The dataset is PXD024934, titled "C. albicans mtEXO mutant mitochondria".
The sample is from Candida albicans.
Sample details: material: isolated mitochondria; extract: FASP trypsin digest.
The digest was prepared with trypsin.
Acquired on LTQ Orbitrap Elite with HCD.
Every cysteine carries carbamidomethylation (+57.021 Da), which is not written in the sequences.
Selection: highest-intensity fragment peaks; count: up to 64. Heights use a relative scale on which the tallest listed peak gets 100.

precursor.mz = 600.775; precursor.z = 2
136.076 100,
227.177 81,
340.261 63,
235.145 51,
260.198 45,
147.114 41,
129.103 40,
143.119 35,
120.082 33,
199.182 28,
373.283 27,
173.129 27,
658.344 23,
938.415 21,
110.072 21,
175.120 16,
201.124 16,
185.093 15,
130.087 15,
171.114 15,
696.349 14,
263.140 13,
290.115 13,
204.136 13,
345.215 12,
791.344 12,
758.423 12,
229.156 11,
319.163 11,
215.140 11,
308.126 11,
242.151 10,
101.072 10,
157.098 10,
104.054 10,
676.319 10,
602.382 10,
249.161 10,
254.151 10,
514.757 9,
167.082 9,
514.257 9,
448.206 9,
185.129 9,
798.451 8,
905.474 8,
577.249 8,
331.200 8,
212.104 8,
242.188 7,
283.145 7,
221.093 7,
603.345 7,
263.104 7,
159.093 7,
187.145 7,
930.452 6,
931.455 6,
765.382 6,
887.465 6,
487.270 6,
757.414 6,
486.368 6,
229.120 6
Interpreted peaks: 136.076 imm(Y) | 235.145 a2 | 147.114 y1 | 129.103 y1-H2O | 120.082 imm(F) | 938.415 y8 | 130.087 y1-NH3 | 263.140 b2 | 204.136 y2 | 791.344 y7 | 319.163 y3 | 676.319 y6 | 448.206 y4 | 577.249 y5
Putative peptide: VYFDVEEDGK
Match probability: 99%
Molecular formula: C54H77N11O20
Calculated mass: 1199.5346 Da
Bonds covered: 8 of 9
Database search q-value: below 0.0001
Source protein: Peptidyl-prolyl cis-trans isomerase (CYP5, A0A1D8PKL0)
Protein positions: 39-48
Order not shown by the fragments: V1-Y2